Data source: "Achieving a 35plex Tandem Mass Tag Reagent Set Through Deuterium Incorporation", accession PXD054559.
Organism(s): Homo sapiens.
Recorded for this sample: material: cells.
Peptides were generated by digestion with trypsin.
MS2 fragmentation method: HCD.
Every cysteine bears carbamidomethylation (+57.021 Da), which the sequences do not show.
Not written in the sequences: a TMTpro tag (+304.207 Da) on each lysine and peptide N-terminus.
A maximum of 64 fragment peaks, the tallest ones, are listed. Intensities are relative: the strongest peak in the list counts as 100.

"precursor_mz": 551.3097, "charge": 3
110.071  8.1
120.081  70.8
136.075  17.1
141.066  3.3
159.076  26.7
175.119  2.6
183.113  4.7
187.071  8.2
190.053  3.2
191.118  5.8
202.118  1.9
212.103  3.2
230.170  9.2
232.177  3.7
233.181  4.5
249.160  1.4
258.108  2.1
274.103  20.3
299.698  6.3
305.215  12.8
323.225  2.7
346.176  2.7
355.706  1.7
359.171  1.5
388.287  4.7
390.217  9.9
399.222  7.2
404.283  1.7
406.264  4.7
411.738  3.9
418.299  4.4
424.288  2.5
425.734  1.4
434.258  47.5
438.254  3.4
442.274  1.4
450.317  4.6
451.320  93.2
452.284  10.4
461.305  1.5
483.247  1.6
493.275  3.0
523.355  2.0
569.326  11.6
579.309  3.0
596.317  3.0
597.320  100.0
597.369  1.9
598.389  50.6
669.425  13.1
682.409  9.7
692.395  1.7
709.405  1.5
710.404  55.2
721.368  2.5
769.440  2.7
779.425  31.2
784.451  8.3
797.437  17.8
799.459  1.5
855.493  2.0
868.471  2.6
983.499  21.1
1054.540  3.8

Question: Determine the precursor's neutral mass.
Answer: By the relation M = (m/z − 1.00728) × 3, M is 1650.907 Da.

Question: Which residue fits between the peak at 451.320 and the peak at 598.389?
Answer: It works out to 147.069, which fits phenylalanine (F) (residue mass 147.068).

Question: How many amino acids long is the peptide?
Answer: Residues: 9.

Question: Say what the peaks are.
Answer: 451.32 = y1 | 598.39 = y2 | 299.70 = y2^2+ | 669.43 = y3 | 784.45 = y4 | 855.49 = y5 | 434.26 = b1 | 597.32 = b2 | 710.40 = b3 | 797.44 = b4 | 868.47 = b5 | 983.50 = b6 | 1054.54 = b7 | 579.31 = b2-18 | 692.40 = b3-18 | 779.43 = b4-18 | 406.26 = a1 | 569.33 = a2 | 682.41 = a3 | 769.44 = a4 | 141.07 = int. SA-18 | 159.08 = int. SA | 187.07 = int. AD | 258.11 = int. ADA | 274.10 = int. SAD | 120.08 = F immonium | 136.08 = Y immonium | 305.22 = cleaved tag

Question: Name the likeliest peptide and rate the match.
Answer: EYLSADAFK (99%)

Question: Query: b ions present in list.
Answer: b1, b2, b3, b4, b5, b6 and b7.

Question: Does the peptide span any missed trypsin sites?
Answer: The peptide contains none.

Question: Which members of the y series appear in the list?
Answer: y1, y2, y3, y4 and y5.